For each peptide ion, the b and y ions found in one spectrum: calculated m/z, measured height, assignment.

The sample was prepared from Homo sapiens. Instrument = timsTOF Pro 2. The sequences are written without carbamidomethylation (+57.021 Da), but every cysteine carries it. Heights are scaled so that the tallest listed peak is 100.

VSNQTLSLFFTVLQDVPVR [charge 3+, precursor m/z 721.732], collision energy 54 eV
274.1874 19 y2 | 371.2401 19 y3 | 429.2092 21 b4 | 470.3085 100 y4 | 530.2569 23 b5 | 585.3355 13 y5 | 587.3350 27 y10²⁺ | 713.3940 80 y6
730.3730 19 b7 | 826.4781 84 y7 | 843.4570 23 b8 | 925.5466 36 y8 | 1026.5942 55 y9 | 1032.5598 20 y18²⁺ | 1173.6626 18 y10 | 1320.7311 21 y11
1520.8472 13 y13

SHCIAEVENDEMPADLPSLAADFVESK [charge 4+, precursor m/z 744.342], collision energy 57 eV
234.1448 87 y2 | 285.1287 44 b5²⁺ | 385.1289 100 b3 | 462.2558 9 y4 | 498.2129 23 b4 | 569.2501 59 b5 | 698.2927 39 b6 | 724.3512 46 y6
795.3883 22 y7 | 797.3610 43 b7 | 866.4254 37 y8 | 926.4036 36 b8 | 1040.4465 52 b9 | 1066.5415 41 y10 | 1284.5161 43 b11 | 1415.5566 24 b12
1462.7424 13 y14

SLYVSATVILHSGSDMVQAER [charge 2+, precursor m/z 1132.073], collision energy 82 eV
304.1616 46 y2 | 364.1867 42 b3 | 375.1987 29 y3 | 463.2551 28 b4 | 503.2572 25 y4 | 550.2871 17 b5 | 602.3256 33 y5 | 621.3243 13 b6
722.3719 35 b7 | 733.3661 74 y6 | 821.4404 23 b8 | 848.3931 27 y7 | 934.5244 21 b9 | 935.4251 18 y8 | 992.4466 78 y9 | 1047.6085 18 b10
1079.4786 65 y10 | 1216.5375 100 y11 | 1271.6995 32 b12 | 1329.6216 65 y12 | 1442.7057 11 y13 | 1541.7740 32 y14 | 1642.8218 5 y15 | 1713.8589 22 y16
1800.8909 33 y17 | 1899.9592 29 y18

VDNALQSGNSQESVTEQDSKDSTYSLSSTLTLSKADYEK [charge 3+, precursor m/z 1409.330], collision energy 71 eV
400.1827 100 b4 | 439.2187 58 y3 | 1162.5789 71 y21²⁺ | 1167.6256 47 y10 | 1220.0923 75 y22²⁺ | 1268.6732 65 y11 | 1284.1216 56 y23²⁺ | 1336.0837 67 b25²⁺
1355.7053 51 y12 | 1530.1816 21 b29²⁺ | 1793.3318 49 y33²⁺

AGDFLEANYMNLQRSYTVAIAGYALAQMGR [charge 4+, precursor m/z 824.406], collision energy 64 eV
244.0928 100 b3 | 363.1809 52 y3 | 491.2395 50 y4 | 504.2453 47 b5 | 562.2766 65 y5 | 633.2878 11 b6 | 675.3607 41 y6 | 746.3978 75 y7
909.4611 41 y8 | 966.4825 54 y9 | 978.5096 68 y18²⁺ | 1037.4885 53 b18²⁺ | 1037.5197 48 y10 | 1221.6409 55 y12 | 1226.5146 25 b11 | 1623.7584 39 b14